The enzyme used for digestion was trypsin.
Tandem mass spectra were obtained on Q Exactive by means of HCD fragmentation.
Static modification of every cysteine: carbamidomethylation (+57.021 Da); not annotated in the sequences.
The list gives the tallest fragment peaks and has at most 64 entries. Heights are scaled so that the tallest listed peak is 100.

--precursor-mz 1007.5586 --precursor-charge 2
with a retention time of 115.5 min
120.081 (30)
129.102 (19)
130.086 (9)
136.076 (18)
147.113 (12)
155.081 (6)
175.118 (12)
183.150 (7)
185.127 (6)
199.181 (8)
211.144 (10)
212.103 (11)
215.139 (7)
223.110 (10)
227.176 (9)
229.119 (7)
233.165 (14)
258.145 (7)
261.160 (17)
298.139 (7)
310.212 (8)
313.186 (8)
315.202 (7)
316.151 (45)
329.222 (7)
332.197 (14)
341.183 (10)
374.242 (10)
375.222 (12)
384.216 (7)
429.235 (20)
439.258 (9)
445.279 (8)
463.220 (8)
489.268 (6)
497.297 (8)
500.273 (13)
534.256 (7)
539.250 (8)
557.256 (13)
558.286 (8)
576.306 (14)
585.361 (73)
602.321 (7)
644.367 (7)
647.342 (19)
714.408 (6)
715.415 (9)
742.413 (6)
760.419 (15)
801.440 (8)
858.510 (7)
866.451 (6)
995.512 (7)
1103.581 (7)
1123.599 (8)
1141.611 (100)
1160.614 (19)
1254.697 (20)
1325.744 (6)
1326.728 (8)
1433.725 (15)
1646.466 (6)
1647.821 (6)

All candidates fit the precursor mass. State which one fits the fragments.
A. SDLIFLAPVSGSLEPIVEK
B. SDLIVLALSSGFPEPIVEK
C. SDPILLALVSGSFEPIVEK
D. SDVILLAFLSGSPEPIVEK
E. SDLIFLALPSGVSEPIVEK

The answer is E, SDLIFLALPSGVSEPIVEK.

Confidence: 99%
Fragment assignments: 120.081 is immonium F | 129.102 is y1-H2O+ | 130.086 is y1-NH3+ | 147.113 is y1+ | 183.150 is internal LP-CO | 185.127 is internal LA | 199.181 is internal LI-CO | 211.144 is internal LP | 227.176 is internal LI | 229.119 is internal DL | 233.165 is internal IF-CO | 258.145 is y2-H2O+ | 261.160 is internal IF | 298.139 is b3-H2O+ | 310.212 is internal PIV | 316.151 is b3+ | 332.197 is internal FLA | 341.183 is internal PSGV | 374.242 is internal LIF | 375.222 is y3+ | 429.235 is b4+ | 439.258 is internal EPIV | 445.279 is internal IFLA | 489.268 is internal DLIF | 557.256 is internal PSGVSE | 558.286 is b5-H2O+ | 576.306 is b5+ | 585.361 is y5+ | 714.408 is y6+ | 742.413 is b7-H2O+ | 760.419 is b7+ | 801.440 is y7+ | 1123.599 is y11-H2O+ | 1141.611 is y11+ | 1254.697 is y12+ | 1325.744 is y13+